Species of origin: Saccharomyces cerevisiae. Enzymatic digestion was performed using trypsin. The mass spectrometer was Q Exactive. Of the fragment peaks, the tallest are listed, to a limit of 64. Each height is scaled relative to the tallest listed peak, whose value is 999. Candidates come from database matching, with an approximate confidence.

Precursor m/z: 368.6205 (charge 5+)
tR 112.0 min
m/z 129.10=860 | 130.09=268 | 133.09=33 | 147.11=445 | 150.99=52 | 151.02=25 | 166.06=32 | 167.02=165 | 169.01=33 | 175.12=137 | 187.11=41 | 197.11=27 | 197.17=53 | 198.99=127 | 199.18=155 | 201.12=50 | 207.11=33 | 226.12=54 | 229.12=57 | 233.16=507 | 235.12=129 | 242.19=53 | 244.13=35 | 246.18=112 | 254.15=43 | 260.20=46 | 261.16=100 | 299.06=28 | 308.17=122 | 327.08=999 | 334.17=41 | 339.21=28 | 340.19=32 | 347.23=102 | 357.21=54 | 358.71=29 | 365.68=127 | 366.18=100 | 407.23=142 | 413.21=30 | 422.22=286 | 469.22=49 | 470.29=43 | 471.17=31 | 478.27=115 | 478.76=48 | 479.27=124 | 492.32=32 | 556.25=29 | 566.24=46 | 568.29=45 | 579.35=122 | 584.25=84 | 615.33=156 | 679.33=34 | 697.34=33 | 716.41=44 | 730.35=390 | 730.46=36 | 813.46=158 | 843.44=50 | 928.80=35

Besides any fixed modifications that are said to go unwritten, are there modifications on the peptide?
Modifications to report: none.

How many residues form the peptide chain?
The peptide is 16 residues long.

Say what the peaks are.
y1 +K: 147.11
y2 +V: 246.18
y4 +FV: 492.32
y5 +S: 579.35
y6 +H: 716.41
y6²⁺: 358.71
y7 +P: 813.46
y7²⁺: 407.23
b2 +LK: 242.19
b4 +ID: 470.29
y1-H2O: 129.10
y1-NH3: 130.09

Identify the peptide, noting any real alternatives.
LKIDVTDKIPHSFVVK
Estimated confidence: 0.98
Further peaks fit a co-eluting peptide: FLLDHMSLK [z=3] - y2 260.20, b2 261.16, y3 347.23, y4 478.27, y5 615.33, y6 730.35, y7 843.44